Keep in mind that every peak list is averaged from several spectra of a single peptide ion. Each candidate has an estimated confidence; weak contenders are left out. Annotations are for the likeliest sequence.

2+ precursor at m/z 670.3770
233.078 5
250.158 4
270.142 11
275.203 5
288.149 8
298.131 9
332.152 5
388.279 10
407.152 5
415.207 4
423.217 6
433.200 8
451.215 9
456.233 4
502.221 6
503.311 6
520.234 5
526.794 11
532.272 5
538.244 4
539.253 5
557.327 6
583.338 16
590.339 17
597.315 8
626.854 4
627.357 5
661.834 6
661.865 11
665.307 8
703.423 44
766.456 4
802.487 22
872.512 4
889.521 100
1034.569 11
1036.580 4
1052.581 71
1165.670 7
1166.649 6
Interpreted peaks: 275.20: y2 +KK, 388.28: y3 +L, 503.31: y4 +D, 590.34: y5 +S, 703.42: y6 +L, 802.49: y7 +V, 889.52: y8 +S, 1052.58: y9 +Y, 526.79: y9 2+, 1165.67: y10 +I, 583.34: y10 2+, 626.85: y11 2+ +S, 288.15: b3 +SSI, 451.22: b4 +Y, 538.24: b5 +S, 597.32: b11 2+, 872.51: y8-NH3, 1034.57: y9-H2O, 270.14: b3-H2O, 433.20: b4-H2O, 520.23: b5-H2O, 423.22: a4, 661.87: precursor-NH3 2+, 415.21: internal VLSD, 627.36: y11 2+ iso1
Proposed peptide: SSIYSVLSDLKK [99%]
PTMs: none; Backbone bonds with an ion: 11 of 11

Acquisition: organism=Zea mays. Peptides were fragmented with CID.